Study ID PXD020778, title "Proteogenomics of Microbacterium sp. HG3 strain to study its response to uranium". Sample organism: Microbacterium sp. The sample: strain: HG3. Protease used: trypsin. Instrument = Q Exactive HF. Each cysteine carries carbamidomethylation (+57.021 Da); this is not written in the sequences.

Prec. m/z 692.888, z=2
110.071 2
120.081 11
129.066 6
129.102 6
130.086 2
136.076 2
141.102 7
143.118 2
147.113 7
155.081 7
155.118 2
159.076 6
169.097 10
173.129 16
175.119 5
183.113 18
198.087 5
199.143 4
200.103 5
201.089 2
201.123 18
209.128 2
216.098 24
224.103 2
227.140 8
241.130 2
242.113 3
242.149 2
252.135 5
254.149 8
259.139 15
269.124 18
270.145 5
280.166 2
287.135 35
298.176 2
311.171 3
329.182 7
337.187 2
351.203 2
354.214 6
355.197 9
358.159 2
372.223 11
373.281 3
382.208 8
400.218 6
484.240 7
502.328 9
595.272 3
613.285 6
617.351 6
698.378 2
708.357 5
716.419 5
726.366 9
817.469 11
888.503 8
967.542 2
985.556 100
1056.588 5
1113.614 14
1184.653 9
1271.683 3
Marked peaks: 147.113 [y1 +K]; 373.281 [y3 +LL]; 502.328 [y4 +E]; 617.351 [y5 +D]; 716.419 [y6 +V]; 817.469 [y7 +T]; 888.503 [y8 +A]; 985.556 [y9 +P]; 1056.588 [y10 +A]; 1113.614 [y11 +G]; 1184.653 [y12 +A]; 1271.683 [y13 +S]; 201.123 [b2 +LS]; 329.182 [b4 +AG]; 400.218 [b5 +A]; 129.102 [y1-H2O]; 130.086 [y1-NH3]; 967.542 [y9-H2O]; 183.113 [b2-H2O]; 254.149 [b3-H2O]; 311.171 [b4-H2O]; 382.208 [b5-H2O]; 173.129 [a2]; 372.223 [a5]; 129.066 [internal-AG]; 141.102 [internal-AP-CO]; 159.076 [internal-SA]; 169.097 [internal-AP]; 198.087 [internal-SAG-H2O]; 200.103 [internal-AGA]; 216.098 [internal-SAG]; 252.135 [internal-PAT-H2O]; 270.145 [internal-PAT]; 287.135 [internal-SAGA]; 358.159 [internal-DEL]; 484.240 [internal-PATVD]; 613.285 [internal-PATVDE]
Call: LSAGAPATVDELLK, very high, 99%
Formula: C61H105N15O21
Explained intensity: 75%
Cleavages seen: 12 of 13
Order not fixed by the main ion series: none